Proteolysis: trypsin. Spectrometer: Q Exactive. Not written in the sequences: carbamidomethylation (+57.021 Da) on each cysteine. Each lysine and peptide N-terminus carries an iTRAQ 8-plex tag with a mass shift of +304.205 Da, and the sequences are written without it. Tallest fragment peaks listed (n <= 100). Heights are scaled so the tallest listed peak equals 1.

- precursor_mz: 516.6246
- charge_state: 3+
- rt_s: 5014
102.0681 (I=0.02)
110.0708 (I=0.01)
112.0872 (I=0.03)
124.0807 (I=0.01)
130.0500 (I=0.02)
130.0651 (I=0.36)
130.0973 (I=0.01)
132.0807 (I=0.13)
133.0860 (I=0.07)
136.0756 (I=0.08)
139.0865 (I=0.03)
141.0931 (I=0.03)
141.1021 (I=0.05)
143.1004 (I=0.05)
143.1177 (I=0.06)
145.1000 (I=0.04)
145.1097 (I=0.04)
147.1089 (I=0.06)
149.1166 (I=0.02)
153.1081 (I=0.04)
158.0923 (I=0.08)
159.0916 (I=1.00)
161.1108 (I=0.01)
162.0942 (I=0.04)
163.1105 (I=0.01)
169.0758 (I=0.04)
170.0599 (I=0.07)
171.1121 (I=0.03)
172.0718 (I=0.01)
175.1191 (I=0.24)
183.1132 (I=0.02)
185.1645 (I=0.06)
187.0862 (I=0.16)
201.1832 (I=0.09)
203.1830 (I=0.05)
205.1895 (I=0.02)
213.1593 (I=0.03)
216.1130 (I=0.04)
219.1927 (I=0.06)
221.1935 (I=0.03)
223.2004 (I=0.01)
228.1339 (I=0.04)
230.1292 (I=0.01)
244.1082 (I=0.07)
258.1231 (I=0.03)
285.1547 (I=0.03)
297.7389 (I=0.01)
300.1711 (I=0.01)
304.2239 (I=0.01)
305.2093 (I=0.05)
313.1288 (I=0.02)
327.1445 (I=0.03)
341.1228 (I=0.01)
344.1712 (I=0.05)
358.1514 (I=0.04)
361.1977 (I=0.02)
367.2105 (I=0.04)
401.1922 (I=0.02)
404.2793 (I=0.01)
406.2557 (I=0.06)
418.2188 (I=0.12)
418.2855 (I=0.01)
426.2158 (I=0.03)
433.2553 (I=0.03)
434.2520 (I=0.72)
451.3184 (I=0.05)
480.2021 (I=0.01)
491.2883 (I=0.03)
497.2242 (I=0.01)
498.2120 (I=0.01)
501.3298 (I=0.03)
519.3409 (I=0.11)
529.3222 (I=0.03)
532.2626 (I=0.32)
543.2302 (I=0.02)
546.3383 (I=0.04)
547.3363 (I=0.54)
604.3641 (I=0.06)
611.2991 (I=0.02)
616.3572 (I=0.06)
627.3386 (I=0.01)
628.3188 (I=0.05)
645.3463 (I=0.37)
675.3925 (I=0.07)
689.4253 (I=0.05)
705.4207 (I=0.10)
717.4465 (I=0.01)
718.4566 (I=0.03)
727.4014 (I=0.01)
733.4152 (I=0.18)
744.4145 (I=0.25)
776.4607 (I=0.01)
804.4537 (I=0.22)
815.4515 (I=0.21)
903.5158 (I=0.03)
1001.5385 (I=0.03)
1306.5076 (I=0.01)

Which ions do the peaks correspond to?
112.0872  imm. R-NH3
143.1177  internal AV-CO
158.0923  y1-NH3
159.0916  imm. W
171.1121  internal AV
172.0718  internal NG
175.1191  y1
185.1645  internal VL-CO
213.1593  internal VL
216.1130  internal GW-CO
228.1339  internal LN
244.1082  internal GW
258.1231  y4-NH3(2+)
285.1547  internal LNG
300.1711  internal LW
344.1712  y2-NH3
358.1514  internal NGW
361.1977  y2
401.1922  y3-NH3
406.2557  a1
418.2188  y3
434.2520  b1
519.3409  a2
529.3222  b2-H2O
532.2626  y4
547.3363  b2
628.3188  y5-NH3
645.3463  y5
705.4207  a3
733.4152  b3
744.4145  y6
776.4607  a4
804.4537  b4
815.4515  y7
903.5158  b5
1001.5385  y8

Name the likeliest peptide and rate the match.
ELWAVLNGWR 99%

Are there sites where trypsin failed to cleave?
Missed cleavages: none.

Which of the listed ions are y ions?
y1, y2, y3, y4, y5, y6, y7 and y8.